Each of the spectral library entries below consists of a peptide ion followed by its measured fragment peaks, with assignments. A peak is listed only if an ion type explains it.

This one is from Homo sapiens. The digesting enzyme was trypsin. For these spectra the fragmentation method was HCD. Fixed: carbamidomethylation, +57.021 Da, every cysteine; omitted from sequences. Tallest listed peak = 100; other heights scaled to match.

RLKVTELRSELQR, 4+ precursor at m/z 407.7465
101.071 15 imm. Q
102.055 21 imm. E
158.093 7 y1-NH3
175.119 63 y1
240.177 16 b4-H2O++
249.181 14 b4++
270.192 21 b2
303.177 12 y2
398.288 51 b3
451.265 47 y7++
506.779 12 y8-H2O++
515.786 41 y8++
566.309 100 y9++
615.846 19 y10++
Est. probability: 0.99

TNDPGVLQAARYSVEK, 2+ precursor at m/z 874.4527
102.055 2 imm. E
129.102 4 y1-H2O
130.086 2 y1-NH3
147.113 10 y1
155.082 3 int. PG
216.098 13 b2
230.076 4 int. ND
254.150 7 int. PGV
258.144 6 y2-H2O
270.108 4 int. DPG
276.156 13 y2
314.098 5 b3-NH3
331.125 23 b3
367.233 3 int. PGVL
369.176 3 int. DPGV
375.223 2 y3
462.252 4 y4
468.176 3 b5-NH3
485.199 8 b5
495.292 3 int. PGVLQ
556.271 4 a6
567.244 3 b6-NH3
582.818 2 y10++
584.268 15 b6
625.319 2 y5
660.868 3 y12++
678.345 2 b13-H2O++
697.352 5 b7
700.390 4 y13-H2O++
700.887 6 y13-NH3++
709.393 100 y13++
766.907 14 y14++
781.422 3 y6
823.930 4 y15++
825.417 3 b8
865.443 5 p-H2O++
865.942 12 p-NH3++
923.494 13 y8
1051.551 19 y9
1147.619 3 y10-NH3
1164.637 31 y10
1263.709 5 y11
1286.640 2 b12
1320.727 12 y12
1417.780 22 y13
1472.758 8 b14
1532.802 5 y14
Est. probability: 0.99

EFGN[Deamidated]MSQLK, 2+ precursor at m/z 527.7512
120.082 43 imm. F
129.104 20 y1-H2O
130.087 13 y1-NH3
147.114 28 y1
173.057 6 int. GN[Deamidated]
216.100 13 int. SQ
219.081 8 int. MS
249.125 61 a2
259.110 48 b2-H2O
260.199 29 y2
329.185 4 int. SQL
371.231 4 y3-NH3
431.158 21 b4-H2O
475.291 100 y4
562.198 6 b5-H2O
606.332 47 y5
721.361 28 y6
760.369 10 y7-H2O
778.381 95 y7
Est. probability: 0.99

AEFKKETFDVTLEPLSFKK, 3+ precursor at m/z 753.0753
102.056 12 imm. E
120.081 38 imm. F
129.103 100 y1-H2O
130.087 11 y1-NH3
147.113 13 y1
173.092 25 a2
201.087 24 b2
257.198 6 y2-H2O
275.208 18 y2
280.166 6 int. PLS-H2O
298.177 10 int. PLS
422.277 8 y3
509.310 13 y4
548.771 9 b9++
573.341 9 int. PLSFK
719.445 49 y6
830.479 11 y7-H2O
848.485 14 y7
961.576 9 y8
1062.621 13 y9
1096.539 5 b9
Est. probability: 0.99